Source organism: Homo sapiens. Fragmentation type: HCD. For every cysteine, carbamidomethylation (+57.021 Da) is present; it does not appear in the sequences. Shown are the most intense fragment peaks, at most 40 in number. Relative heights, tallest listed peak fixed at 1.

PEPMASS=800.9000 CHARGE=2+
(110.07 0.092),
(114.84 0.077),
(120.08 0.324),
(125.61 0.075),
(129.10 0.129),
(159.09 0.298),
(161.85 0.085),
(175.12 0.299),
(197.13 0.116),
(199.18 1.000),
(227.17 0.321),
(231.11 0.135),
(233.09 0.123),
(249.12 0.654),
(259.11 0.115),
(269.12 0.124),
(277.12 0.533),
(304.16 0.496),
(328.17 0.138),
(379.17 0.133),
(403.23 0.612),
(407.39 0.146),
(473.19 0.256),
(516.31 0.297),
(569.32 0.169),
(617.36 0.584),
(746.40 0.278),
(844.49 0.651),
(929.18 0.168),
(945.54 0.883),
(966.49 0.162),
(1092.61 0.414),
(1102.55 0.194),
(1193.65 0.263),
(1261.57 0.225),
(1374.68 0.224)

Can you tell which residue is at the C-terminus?
Arginine, i.e. R.

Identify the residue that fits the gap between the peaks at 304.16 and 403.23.
The gap amounts to 99.07; the matching residue is valine (V) at residue mass 99.07.

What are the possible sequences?
EFMTFTSQLIVER (high, 90%)

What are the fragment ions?
199.18 = LI-CO internal | 945.54 = y8 | 249.12 = a2 | 844.49 = y7 | 403.23 = y3 | 277.12 = b2 | 304.16 = y2 | 1092.61 = y9 | 120.08 = imm F | 227.17 = LI internal | 175.12 = y1 | 516.31 = y4 | 1193.65 = y10 | 233.09 = MT internal | 259.11 = b2-H2O

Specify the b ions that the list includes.
b2.

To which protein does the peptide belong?
Synaptobrevin homolog YKT6 (YKT6, O15498), residues 38 to 50.

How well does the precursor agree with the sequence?
We calculate m/z 800.9056, so the error is -7.0 ppm.

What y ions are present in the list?
y1, y2, y3, y4, y7, y8, y9 and y10.